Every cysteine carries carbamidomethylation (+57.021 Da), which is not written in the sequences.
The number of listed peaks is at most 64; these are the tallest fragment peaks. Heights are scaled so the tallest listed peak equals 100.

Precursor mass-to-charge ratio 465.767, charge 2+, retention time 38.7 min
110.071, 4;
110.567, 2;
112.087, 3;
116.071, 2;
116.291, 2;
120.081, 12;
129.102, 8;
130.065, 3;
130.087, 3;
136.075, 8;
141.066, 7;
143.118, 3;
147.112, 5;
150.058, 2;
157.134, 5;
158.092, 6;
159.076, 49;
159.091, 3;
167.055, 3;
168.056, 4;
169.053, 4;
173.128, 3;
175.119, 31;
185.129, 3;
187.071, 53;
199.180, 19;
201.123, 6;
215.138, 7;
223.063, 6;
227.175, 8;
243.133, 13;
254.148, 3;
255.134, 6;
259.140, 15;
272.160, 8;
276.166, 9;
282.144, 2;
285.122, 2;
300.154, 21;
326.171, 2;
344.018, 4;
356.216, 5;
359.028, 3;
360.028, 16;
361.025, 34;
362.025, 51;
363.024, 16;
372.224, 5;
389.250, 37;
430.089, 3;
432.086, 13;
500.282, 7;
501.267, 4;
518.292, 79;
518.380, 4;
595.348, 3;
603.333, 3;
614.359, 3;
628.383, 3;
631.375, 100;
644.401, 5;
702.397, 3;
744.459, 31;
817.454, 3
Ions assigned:
- y1 +R, 175.119
- y2 +T, 276.166
- y3 +I, 389.250
- y4 +E, 518.292
- y5 +L, 631.375
- y6 +L, 744.459
- b2 +DA, 187.071
- b3 +L, 300.154
- y1-NH3, 158.092
- y2-NH3, 259.140
- y3-NH3, 372.224
- y4-H2O, 500.282
- y4-NH3, 501.267
- b3-H2O, 282.144
- a2, 159.076
- a3, 272.160
- int(AL-CO), 157.134
- int(AL), 185.129
- int(LL-CO), 199.180
- int(IT), 215.138
- int(LL), 227.175
- int(LE), 243.133
- int(LLE), 356.216
- Imm-R-NH3, 112.087
Rank 1: DALLEITR [0.99]
Calculated mass: 929.5182 Da; Explained intensity: 66%; Bonds covered: 6 of 7; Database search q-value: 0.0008

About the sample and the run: Proteins were subjected to digestion with trypsin. Mass spectrometer Q Exactive, fragmentation HCD.